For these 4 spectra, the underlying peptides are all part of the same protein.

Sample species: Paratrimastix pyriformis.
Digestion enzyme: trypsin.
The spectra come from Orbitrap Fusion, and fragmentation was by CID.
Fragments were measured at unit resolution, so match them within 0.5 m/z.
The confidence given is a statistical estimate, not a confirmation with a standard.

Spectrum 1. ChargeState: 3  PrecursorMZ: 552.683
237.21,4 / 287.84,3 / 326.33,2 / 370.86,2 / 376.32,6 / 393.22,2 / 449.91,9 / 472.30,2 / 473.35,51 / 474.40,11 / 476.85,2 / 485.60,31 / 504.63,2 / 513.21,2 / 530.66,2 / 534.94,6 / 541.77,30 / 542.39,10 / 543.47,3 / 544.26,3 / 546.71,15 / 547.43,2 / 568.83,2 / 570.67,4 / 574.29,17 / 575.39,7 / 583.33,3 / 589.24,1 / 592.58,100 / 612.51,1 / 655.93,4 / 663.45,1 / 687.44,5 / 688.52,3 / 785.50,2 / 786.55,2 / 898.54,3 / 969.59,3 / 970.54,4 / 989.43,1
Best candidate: (+229.16)-EILAELAITPK(+229.16) (0.99)
Peak annotations: 237.21 -> y(2)++; 287.84 -> y(3)++; 370.86 -> y(5)-H2O++; 376.32 -> y(1); 449.91 -> b(6)++; 472.30 -> b(2); 473.35 -> y(2); 474.40 -> y(2) M+1; 485.60 -> b(7)++; 541.77 -> b(8)++; 546.71 -> precursor-H2O+++; 574.29 -> y(3); 575.39 -> y(3) M+1; 583.33 -> b(9)-H2O++; 592.58 -> b(9)++; 687.44 -> y(4); 688.52 -> y(4) M+1; 785.50 -> b(5); 898.54 -> b(6); 969.59 -> b(7)

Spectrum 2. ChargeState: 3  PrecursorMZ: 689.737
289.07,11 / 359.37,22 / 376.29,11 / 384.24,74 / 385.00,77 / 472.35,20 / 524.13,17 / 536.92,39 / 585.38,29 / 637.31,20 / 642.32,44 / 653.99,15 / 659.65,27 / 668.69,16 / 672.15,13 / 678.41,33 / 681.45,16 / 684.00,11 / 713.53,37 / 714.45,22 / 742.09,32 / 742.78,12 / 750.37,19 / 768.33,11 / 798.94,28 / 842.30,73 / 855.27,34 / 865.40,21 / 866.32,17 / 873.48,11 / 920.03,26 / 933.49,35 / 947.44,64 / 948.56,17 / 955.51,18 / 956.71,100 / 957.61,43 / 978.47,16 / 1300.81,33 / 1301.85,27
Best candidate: (+229.16)-ELLGAC(+57.02)QALDILRPLR (0.99)
Peak annotations: 359.37 -> b(1); 384.24 -> y(6)++; 472.35 -> b(2); 536.92 -> b(8)++; 585.38 -> b(3); 637.31 -> y(5)-NH3; 642.32 -> b(4); 684.00 -> precursor-H2O+++; 713.53 -> b(5) or y(12)++; 742.09 -> y(13)++; 798.94 -> y(14)++; 842.30 -> b(13)++; 855.27 -> y(15)++; 873.48 -> b(6); 947.44 -> b(15)++; 1300.81 -> b(10); 1301.85 -> b(10) M+1

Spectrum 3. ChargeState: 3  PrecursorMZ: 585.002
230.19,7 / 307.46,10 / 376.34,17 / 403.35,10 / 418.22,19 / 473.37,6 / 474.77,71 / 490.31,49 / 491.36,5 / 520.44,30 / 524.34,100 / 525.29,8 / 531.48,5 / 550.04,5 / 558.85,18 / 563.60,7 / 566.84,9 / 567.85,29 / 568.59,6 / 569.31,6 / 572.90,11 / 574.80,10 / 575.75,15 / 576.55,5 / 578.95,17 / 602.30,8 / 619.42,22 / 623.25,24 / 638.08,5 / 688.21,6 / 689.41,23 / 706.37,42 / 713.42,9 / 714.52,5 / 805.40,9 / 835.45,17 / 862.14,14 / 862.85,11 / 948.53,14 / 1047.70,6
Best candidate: (+229.16)-QYTAAAIVSENK(+229.16) (0.99)
Peak annotations: 376.34 -> y(1); 403.35 -> y(5)++; 418.22 -> b(6)++; 473.37 -> y(2)-NH3; 474.77 -> b(7)++; 490.31 -> y(2); 491.36 -> y(2) M+1; 524.34 -> b(8)++; 558.85 -> b(9)-H2O++; 567.85 -> b(9)++; 578.95 -> precursor-H2O+++; 602.30 -> y(3)-NH3; 619.42 -> y(3); 623.25 -> b(10)-H2O++; 706.37 -> y(4); 805.40 -> y(5); 835.45 -> b(6); 948.53 -> b(7); 1047.70 -> b(8)

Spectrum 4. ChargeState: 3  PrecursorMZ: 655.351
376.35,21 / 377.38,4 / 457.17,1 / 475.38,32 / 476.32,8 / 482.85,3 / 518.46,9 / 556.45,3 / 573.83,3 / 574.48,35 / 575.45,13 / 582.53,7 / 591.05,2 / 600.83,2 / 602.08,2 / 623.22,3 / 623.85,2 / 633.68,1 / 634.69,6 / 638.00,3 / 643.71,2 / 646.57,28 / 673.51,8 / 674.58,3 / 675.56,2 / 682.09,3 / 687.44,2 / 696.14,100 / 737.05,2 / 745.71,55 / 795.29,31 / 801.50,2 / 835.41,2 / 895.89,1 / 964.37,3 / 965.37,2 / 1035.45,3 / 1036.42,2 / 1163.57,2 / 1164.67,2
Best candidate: (+229.16)-GMQEC(+57.02)EAQQVVVK(+229.16) (0.99)
Peak annotations: 376.35 -> y(1); 377.38 -> y(1) M+1; 475.38 -> y(2); 476.32 -> y(2) M+1; 482.85 -> b(6)++; 518.46 -> b(7)++; 574.48 -> y(3); 575.45 -> y(3) M+1; 582.53 -> b(8)++; 646.57 -> b(9)++; 673.51 -> y(4); 674.58 -> y(4) M+1; 696.14 -> b(10)++; 745.71 -> b(11)++; 795.29 -> b(12)++; 801.50 -> y(5); 835.41 -> b(5); 964.37 -> b(6); 965.37 -> b(6) M+1; 1035.45 -> b(7); 1036.42 -> b(7) M+1; 1163.57 -> b(8); 1164.67 -> b(8) M+1

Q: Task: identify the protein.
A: Histidine ammonia-lyase (PAPYR_117, A0ABQ8UWS1).

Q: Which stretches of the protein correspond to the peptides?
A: QYTAAAIVSENK (385-396), ELLGACQALDILRPLR (441-456), EILAELAITPK (731-741), GMQECEAQQVVVK (1003-1015).

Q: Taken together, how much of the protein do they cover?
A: The covered part amounts to 52 of 1063 residues (5%).